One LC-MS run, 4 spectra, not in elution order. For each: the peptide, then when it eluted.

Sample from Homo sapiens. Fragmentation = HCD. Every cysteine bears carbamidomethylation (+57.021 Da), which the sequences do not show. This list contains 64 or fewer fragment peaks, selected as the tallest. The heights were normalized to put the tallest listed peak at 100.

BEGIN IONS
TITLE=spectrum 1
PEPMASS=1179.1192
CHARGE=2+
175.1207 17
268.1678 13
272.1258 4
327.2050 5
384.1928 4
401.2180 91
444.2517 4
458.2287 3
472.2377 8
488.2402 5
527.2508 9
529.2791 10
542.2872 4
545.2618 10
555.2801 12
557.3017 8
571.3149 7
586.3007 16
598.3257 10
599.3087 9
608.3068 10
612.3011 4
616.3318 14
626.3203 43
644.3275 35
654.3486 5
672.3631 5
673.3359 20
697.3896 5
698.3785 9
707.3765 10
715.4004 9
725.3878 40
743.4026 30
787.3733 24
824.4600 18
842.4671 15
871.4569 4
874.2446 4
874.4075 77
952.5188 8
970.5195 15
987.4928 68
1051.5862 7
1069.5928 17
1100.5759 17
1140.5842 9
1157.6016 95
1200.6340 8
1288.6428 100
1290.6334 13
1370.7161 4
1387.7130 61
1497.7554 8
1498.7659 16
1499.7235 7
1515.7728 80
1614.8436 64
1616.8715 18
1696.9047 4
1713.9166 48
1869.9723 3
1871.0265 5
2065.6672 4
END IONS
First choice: ATLSDGVVVQVMGLLSNSGQPER
Confidence: confident, 99%
Peak annotations:
y(1) 175.1207
b(3)-H2O 268.1678
internal DGV 272.1258
internal VVQ 327.2050
y(3)-NH3 384.1928
y(3) 401.2180
b(5) 488.2402
b(6)-H2O 527.2508
y(4) 529.2791
b(6) 545.2618
y(5) 586.3007
a(7) 616.3318
b(7)-H2O 626.3203
b(7) 644.3275
y(6) 673.3359
a(8) 715.4004
b(8)-H2O 725.3878
b(8) 743.4026
y(7) 787.3733
b(9)-H2O 824.4600
b(9) 842.4671
y(8) 874.4075
b(10)-H2O 952.5188
b(10) 970.5195
y(9) 987.4928
b(11)-H2O 1051.5862
b(11) 1069.5928
y(10) 1100.5759
y(11)-NH3 1140.5842
y(11) 1157.6016
b(12) 1200.6340
y(12) 1288.6428
y(13) 1387.7130
y(14)-H2O 1497.7554
y(14)-NH3 1498.7659
y(14) 1515.7728
y(15) 1614.8436
y(16)-NH3 1696.9047
y(16) 1713.9166
y(18) 1869.9723
Eluted at 60.3 min

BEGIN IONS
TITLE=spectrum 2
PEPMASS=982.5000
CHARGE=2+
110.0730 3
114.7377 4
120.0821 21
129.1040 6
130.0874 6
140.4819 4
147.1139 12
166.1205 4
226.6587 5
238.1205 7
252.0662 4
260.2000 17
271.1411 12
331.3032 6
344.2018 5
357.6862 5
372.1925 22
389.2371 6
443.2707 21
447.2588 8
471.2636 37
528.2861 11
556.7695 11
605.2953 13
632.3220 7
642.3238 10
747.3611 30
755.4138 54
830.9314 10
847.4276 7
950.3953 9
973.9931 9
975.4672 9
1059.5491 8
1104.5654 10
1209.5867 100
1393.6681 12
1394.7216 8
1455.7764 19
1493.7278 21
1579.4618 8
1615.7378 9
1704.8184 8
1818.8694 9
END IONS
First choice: [Gln->pyro-Glu]-QLFVGNLPHDIDENELK
Confidence: confident, 99%
Peak annotations:
H immonium 110.0730
F immonium 120.0821
y(1)-H2O 129.1040
y(1)-NH3 130.0874
y(1) 147.1139
y(2) 260.2000
internal VGN 271.1411
a(3) 344.2018
b(3) 372.1925
y(3) 389.2371
a(4) 443.2707
b(4) 471.2636
b(5) 528.2861
y(9) 2+ 556.7695
y(10) 2+ 605.2953
y(5) 632.3220
b(6) 642.3238
y(6) 747.3611
b(7) 755.4138
parent-NH3 2+ 973.9931
y(8) 975.4672
b(10) 1104.5654
y(10) 1209.5867
y(13) 1493.7278
b(15) 1704.8184
Eluted at 53.6 min

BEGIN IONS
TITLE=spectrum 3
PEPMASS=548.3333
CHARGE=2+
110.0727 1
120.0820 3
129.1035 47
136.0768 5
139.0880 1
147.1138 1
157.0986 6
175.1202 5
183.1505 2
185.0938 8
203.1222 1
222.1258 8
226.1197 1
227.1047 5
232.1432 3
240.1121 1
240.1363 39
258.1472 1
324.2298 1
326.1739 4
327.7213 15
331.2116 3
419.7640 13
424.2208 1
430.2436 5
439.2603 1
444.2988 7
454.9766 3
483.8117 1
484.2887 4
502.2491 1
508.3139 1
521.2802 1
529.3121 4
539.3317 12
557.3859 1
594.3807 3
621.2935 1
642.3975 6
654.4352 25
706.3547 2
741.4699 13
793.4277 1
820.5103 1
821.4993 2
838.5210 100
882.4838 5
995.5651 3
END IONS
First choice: EKPSPLLVGR
Confidence: confident, 99%
Peak annotations:
internal VG-CO 129.1035
internal VG 157.0986
y(1) 175.1202
internal PS 185.0938
y(2) 232.1432
b(2)-H2O 240.1363
b(2) 258.1472
internal PLL 324.2298
y(6) 2+ 327.7213
y(3) 331.2116
y(8) 2+ 419.7640
b(4)-H2O 424.2208
y(4) 444.2988
y(9) 2+ 483.8117
internal PSPLL 508.3139
b(5)-H2O 521.2802
parent-H2O 2+ 539.3317
y(5) 557.3859
y(6) 654.4352
y(7) 741.4699
y(8)-H2O 820.5103
y(8)-NH3 821.4993
y(8) 838.5210
Eluted at 38.3 min

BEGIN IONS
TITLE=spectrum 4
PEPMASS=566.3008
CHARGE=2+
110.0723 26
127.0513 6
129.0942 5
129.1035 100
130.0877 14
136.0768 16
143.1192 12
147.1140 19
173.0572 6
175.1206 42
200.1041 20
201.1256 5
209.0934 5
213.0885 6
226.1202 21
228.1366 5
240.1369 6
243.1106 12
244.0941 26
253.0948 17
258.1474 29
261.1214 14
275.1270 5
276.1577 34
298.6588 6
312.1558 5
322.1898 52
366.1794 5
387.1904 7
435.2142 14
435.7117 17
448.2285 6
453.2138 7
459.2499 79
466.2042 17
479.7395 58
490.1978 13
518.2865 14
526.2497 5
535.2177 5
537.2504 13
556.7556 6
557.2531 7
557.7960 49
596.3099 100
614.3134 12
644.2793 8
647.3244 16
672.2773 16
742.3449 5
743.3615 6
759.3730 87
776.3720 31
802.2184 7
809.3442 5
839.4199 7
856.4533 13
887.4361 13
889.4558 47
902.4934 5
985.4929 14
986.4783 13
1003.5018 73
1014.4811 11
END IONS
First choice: KNLEELEEK
Confidence: confident, 99%
Peak annotations:
y(1)-H2O 129.1035
y(1)-NH3 130.0877
y(1) 147.1140
b(2)-NH3 226.1202
y(2)-H2O 258.1474
y(2) 276.1577
b(5)-H2O 2+ 298.6588
y(3)-H2O 387.1904
y(4) 518.2865
parent-NH3 2+ 557.7960
b(5)-H2O 596.3099
b(5) 614.3134
y(5) 647.3244
y(6) 776.3720
b(7)-NH3 839.4199
b(7) 856.4533
y(7) 889.4558
b(8) 985.4929
y(8)-NH3 986.4783
y(8) 1003.5018
Eluted at 31.3 min